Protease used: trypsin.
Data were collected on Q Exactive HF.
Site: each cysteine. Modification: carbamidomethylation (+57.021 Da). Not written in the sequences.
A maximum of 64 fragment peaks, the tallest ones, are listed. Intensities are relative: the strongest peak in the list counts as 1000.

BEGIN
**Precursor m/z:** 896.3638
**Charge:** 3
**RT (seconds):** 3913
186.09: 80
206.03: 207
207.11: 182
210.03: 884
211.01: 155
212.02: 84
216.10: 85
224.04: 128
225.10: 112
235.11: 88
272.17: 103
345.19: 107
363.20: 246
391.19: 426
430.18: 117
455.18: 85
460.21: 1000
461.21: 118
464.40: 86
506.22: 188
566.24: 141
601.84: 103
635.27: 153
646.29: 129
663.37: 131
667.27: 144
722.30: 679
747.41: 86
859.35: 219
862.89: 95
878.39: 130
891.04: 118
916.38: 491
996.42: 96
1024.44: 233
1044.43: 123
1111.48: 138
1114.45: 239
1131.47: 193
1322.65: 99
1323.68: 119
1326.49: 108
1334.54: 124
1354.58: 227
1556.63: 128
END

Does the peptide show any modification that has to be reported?
Yes. On the peptide: deamidation on N4.

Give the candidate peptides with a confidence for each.
TSRN[Deamidated]WGSSFSQDSDSQGHSEDSER, 0.99

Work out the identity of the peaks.
mz,ion
186.09,internal QG
207.11,internal SF-CO
216.10,internal SQ
225.10,internal HS
235.11,internal SF
345.19,b3
391.19,y3
430.18,y7++
460.21,b4
506.22,y4
566.24,y10++
635.27,y5
646.29,b5
667.27,y12++
722.30,y6
859.35,y7
916.38,y8
1024.44,b9
1044.43,y9
1111.48,b10
1114.45,y20++
1131.47,y10
1354.58,b12
1556.63,b14

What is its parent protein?
Filaggrin (FLG, P20930), residues 2559 to 2582.

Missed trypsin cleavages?
1 found, after R3.

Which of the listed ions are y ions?
y3, y4, y5, y6, y7, y8, y9, y10, y12 and y20.

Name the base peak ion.
m/z 460.21 represents b4, namely the first 4 residues (TSRN), charge 1+.